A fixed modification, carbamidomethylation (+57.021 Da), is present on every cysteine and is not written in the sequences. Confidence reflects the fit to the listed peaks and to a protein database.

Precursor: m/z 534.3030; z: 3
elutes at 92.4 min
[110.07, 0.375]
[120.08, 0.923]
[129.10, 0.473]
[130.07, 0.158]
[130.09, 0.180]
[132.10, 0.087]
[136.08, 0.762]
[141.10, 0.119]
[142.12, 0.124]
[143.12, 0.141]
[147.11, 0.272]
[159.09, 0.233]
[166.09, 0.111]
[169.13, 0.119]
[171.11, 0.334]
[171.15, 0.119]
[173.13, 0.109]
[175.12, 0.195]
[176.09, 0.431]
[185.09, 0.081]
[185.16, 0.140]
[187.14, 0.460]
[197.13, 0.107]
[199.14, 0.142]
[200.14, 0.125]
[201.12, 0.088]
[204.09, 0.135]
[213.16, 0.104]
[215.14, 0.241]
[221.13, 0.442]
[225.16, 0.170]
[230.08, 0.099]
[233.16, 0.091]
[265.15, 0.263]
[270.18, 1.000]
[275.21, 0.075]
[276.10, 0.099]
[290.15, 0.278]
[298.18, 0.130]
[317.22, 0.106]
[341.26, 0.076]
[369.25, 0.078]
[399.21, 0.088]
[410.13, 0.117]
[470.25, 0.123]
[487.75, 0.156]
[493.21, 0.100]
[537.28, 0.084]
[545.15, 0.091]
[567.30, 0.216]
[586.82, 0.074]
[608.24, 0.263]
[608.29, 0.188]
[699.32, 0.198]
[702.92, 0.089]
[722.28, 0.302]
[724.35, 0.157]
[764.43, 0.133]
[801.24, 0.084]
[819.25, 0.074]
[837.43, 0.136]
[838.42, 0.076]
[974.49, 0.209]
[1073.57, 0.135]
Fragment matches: 147.11 is y1+; 317.22 is y3+; 724.35 is y6+; 837.43 is y7+; 974.49 is y8+; 487.75 is y8++; 1073.57 is y9+; 537.28 is y9++; 586.82 is y10++; 215.14 is b2+; 129.10 is y1-H2O+; 130.09 is y1-NH3+; 197.13 is b2-H2O+; 298.18 is b3-H2O+; 187.14 is a2+; 110.07 is imm H; 136.08 is imm Y
Candidate sequences:
1. ITTIVVHIYEDGIK, probability 0.99
Modifications: none
Molecular formula: C74H121N17O22
Calculated monoisotopic mass: 1599.8872 Da
Error: -0.0 ppm
Protein: Phosducin (PDC, P19632)
Residues: 133-146
Protein's organism: Bos taurus

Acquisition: organism=Bos taurus. Conditions of this sample: material: rod outer segment membranes. Cleaved with trypsin. Instrument = Orbitrap Exploris 480; fragmentation = HCD.